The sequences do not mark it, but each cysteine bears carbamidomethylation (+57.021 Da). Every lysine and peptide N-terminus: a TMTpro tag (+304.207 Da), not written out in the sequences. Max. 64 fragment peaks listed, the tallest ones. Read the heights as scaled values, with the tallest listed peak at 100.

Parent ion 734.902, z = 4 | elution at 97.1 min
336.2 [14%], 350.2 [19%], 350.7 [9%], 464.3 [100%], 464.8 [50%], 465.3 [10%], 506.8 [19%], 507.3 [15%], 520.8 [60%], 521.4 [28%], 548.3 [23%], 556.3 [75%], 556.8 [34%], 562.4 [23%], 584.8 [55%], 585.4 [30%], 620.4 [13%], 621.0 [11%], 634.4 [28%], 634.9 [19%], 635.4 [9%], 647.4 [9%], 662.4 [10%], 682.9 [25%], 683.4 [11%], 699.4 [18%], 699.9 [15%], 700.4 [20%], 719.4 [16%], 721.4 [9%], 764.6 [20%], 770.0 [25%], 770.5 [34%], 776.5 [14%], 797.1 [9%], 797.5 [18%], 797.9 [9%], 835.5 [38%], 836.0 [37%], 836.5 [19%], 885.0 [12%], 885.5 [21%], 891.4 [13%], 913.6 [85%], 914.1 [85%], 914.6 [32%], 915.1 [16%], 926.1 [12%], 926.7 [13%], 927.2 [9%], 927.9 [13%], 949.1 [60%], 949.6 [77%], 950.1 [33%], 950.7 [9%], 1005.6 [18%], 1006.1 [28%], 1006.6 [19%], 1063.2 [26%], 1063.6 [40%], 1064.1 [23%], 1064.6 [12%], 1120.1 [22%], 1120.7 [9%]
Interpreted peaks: [(548.3, "y4"), (647.4, "y5"), (776.5, "y6"), (891.4, "y7"), (662.4, "y8^2+"), (719.4, "y9^2+"), (770.0, "y10^2+"), (835.5, "y11^2+"), (885.0, "y12^2+"), (913.6, "y13^2+"), (949.1, "y14^2+"), (1005.6, "y15^2+"), (1063.2, "y16^2+"), (1120.1, "y17^2+"), (562.4, "b2"), (699.4, "b3"), (350.2, "b3^2+"), (464.3, "b5^2+"), (520.8, "b6^2+"), (556.3, "b7^2+"), (584.8, "b8^2+"), (634.4, "b9^2+"), (699.9, "b10^2+")]
Top hit: WAHLDIAGVMTNKDEVPYLR, 0.99
PTMs: only the fixed ones
Formula: C121[13C]14H212N30[15N]4O36S
Calculated mass: 2935.5875 Da
Bonds covered: 15 of 19
From protein: Cytosol aminopeptidase (LAP3, F6TQJ2)
Location: 477-496
Taxon: Macaca mulatta

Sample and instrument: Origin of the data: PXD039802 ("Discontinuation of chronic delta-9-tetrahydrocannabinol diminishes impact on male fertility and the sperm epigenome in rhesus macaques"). The origin of the sample is Macaca mulatta. Sample details: run type: fraction series; material: seminal fluid; mixed conditions: pre-THC, moderate THC, heavy THC and post-discontinuation samples plus pooled reference. Digestion: trypsin. Acquisition was done on Orbitrap Fusion. The fragment scans are low resolution (about ±0.5 m/z).